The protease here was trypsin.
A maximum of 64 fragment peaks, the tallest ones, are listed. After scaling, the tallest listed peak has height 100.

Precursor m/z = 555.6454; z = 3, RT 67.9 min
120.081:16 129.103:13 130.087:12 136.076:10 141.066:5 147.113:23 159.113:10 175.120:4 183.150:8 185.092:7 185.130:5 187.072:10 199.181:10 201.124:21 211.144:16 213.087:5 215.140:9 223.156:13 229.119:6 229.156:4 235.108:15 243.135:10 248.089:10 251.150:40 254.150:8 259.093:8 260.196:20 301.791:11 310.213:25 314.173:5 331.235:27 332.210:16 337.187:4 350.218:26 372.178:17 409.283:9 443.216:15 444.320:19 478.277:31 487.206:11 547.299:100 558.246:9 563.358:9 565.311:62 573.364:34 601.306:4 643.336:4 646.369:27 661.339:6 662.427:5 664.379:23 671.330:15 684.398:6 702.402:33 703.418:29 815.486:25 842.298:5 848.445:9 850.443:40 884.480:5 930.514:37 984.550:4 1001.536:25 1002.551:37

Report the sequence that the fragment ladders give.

The precursor appears at m/z 555.6454 with charge 3+; its neutral mass is 1663.914 Da.

The y ions, taken from the C-terminus, build up from water plus a proton (19.018):
y1 147.113: +128.095 = K
y2 260.196: +113.083 = L/I
y3 331.235: +71.039 = A
y4 444.320: +113.085 = L/I
y5 573.364: +129.044 = E
y6 702.402: +129.038 = E
y7 815.486: +113.084 = L/I
y8 930.514: +115.028 = D
The gap from the last y ion to the whole peptide (MH+) is 734.41, which corresponds to an unread stretch

b series from the N-terminal end, starting value H+ (1.007):
b2 251.150: +250.143 = a gap that could be H + L/I
b3 350.218: +99.068 = V
b4 478.277: +128.059 = Q
b5 565.311: +87.034 = S
b6 664.379: +99.068 = V
b 850.443: +186.064 = a gap that could be W, or A + D, or E + G

b 664.379 plus y 930.514 differs from the neutral mass plus two protons by 71.04 = A

Partial sequence: (250.143 Da)VQSVADLEELALK. Leu and Ile weigh the same, so both are written L.

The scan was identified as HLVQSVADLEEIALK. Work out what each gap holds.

The gap of 250.143 is HL, calculated 250.143.
The peptide's calculated mass is 1663.914 Da.

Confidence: high
Labelled peaks:
  129.103 y1-H2O
  130.087 y1-NH3
  147.113 y1
  185.130 int. IA
  187.072 int. AD
  201.124 int. DL-CO
  215.140 int. LE-CO
  223.156 a2
  229.119 int. DL
  243.135 int. LE
  251.150 b2
  259.093 int. EE
  260.196 y2
  314.173 int. EIA
  331.235 y3
  332.210 b3-H2O
  350.218 b3
  372.178 int. LEE
  443.216 int. EEIA
  444.320 y4
  478.277 b4
  487.206 int. DLEE
  547.299 b5-H2O
  565.311 b5
  573.364 y5
  646.369 b6-H2O
  664.379 b6
  684.398 y6-H2O
  702.402 y6
  815.486 y7
  850.443 b8
  930.514 y8